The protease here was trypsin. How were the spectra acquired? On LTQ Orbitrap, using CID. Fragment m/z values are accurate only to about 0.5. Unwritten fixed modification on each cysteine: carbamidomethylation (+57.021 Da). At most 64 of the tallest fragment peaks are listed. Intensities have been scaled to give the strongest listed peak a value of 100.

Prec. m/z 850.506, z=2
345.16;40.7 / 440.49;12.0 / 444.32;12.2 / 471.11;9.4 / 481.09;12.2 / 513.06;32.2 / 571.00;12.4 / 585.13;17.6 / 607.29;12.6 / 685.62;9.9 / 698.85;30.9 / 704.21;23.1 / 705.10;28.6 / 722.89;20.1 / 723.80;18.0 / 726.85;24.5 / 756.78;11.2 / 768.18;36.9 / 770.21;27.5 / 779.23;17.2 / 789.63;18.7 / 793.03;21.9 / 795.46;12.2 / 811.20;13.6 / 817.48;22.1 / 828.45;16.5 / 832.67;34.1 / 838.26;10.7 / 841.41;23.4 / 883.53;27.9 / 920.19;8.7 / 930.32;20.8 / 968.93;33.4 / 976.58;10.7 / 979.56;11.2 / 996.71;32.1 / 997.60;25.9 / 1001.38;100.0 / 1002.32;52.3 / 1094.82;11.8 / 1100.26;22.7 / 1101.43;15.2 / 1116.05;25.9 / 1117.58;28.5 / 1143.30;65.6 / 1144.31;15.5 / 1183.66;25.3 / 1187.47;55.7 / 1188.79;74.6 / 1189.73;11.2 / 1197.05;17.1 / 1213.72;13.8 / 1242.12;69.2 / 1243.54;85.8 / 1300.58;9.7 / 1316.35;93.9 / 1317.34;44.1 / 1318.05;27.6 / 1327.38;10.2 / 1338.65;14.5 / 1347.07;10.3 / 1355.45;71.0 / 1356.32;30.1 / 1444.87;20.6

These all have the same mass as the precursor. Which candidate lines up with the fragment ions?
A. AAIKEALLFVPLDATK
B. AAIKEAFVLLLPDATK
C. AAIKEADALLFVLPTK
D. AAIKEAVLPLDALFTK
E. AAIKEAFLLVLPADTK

Answer: C
Ion matches (b and y): 7 for A, 8 for B, 17 for C, 7 for D and 8 for E.

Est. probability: 0.99
Ions assigned:
mz,ion
1001.38,y9
1316.35,y12
1355.45,b13
1143.30,b11
1187.47,y11
1002.32,y9 13C
1317.34,y12 13C
345.16,y3
513.06,b5
1356.32,b13 13C
770.21,b8
726.85,b14(2+)
841.41,p-H2O(2+)
704.21,y6
817.48,y7
930.32,y8
1444.87,y13
722.89,y13(2+)
779.23,y14(2+)
1144.31,b11 13C
1338.65,b13-NH3